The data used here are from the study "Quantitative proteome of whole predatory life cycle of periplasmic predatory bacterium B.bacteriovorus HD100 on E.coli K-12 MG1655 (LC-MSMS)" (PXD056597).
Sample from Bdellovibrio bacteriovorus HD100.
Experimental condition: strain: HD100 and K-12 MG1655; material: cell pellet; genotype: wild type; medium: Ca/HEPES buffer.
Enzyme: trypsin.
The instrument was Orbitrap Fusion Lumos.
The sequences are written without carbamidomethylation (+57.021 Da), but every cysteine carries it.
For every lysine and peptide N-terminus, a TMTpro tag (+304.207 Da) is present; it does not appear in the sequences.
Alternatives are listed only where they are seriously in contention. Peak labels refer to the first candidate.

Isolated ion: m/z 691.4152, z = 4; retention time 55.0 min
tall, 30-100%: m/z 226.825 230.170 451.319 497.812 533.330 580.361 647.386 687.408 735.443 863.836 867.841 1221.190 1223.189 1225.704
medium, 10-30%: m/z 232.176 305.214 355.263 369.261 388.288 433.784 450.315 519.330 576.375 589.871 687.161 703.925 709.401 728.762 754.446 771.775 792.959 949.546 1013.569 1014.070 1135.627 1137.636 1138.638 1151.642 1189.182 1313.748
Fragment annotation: y1+ +K 451.32, y2+ +E 580.36, y3+ +E 709.40, y7++ 735.44, y8++ +D 792.96, y12++ 1013.57, b1++ +K 369.26, b2++ +E 433.78, b3++ +Q 497.81, b4++ +A 533.33, b5++ +L 589.87, b6++ +D 647.39, b7++ +I 703.93, b8++ +T 754.45, precursor-NH3++++ 687.16, intact tag 305.21, precursor-NH3++++ M+1 687.41, y12++ M+1 1014.07
Leading candidate: KEQALDITKNEEK (0.50); alternatively KEQALDLTKNEEK (0.50)
The sequence fits with Ile and with Leu.